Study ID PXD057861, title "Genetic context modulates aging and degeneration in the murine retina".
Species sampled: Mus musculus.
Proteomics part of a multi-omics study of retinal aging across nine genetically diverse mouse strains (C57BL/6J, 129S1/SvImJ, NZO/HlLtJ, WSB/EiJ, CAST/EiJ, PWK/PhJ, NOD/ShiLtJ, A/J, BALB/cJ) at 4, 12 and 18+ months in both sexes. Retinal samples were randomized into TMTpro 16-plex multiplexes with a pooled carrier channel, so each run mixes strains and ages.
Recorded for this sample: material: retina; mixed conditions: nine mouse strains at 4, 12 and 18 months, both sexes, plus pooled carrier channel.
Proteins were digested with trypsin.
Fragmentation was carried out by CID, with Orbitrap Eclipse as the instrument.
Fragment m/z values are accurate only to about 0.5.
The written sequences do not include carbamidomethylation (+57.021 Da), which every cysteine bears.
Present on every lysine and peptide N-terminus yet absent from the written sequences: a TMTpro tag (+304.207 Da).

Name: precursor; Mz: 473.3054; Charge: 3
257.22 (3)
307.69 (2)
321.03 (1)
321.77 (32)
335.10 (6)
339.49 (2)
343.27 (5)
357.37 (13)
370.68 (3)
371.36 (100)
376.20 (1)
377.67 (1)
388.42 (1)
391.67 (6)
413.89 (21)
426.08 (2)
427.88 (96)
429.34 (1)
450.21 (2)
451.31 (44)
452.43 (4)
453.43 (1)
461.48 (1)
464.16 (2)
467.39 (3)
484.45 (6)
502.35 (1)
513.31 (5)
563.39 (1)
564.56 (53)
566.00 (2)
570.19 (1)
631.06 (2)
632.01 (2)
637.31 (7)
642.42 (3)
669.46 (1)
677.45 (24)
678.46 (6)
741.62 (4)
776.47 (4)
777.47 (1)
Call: AHEVILK
How sure: near certain, 99%
PTMs: only the fixed ones
Chemical formula: C53[13C]14H114N12[15N]4O16
Precursor error: -0.4 ppm
Share of listed intensity explained: 81%
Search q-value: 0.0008
Species: Mus musculus
Specificity: one end was not made by the enzyme
Residues the ladder does not order: A1-H2
Peak assignments:
451.31	y1
564.56	y2
677.45	y3
776.47	y4
513.31	b2
257.22	b2(2+)
642.42	b3
321.77	b3(2+)
741.62	b4
371.36	b4(2+)
427.88	b5(2+)
484.45	b6(2+)
467.39	parent-H2O(3+)
452.43	y1 iso1
678.46	y3 iso1
777.47	y4 iso1